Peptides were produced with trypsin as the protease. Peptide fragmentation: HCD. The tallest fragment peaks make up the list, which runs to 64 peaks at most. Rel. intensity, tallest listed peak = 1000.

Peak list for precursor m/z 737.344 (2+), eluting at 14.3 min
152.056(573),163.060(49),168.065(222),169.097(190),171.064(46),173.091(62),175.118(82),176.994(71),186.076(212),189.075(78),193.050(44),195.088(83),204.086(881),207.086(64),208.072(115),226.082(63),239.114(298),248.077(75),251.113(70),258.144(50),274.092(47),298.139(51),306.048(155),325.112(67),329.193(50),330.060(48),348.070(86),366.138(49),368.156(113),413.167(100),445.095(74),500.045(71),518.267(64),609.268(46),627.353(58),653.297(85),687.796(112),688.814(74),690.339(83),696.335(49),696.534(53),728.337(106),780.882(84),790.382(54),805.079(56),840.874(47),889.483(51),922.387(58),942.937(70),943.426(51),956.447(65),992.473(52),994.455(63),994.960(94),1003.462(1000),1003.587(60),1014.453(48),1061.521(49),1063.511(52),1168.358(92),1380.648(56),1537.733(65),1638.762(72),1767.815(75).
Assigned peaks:
690.34 y6
1061.52 y10
653.30 y12++ +ED
688.81 y13++ +A
169.10 b2 +PA
298.14 b3 +E
413.17 b4 +D
258.14 y2-NH3
728.34 p-H2O++
Top candidate: PAEDGDAKTDQAQK (85%)
PTMs: none; Elemental formula: C59H96N18O26; Theoretical neutral mass: 1472.6743 Da; Explained intensity: 11%; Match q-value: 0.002; Precursor neutral mass: 1472.673 Da; Order not fixed by the main ion series: G5-K8, T9-K14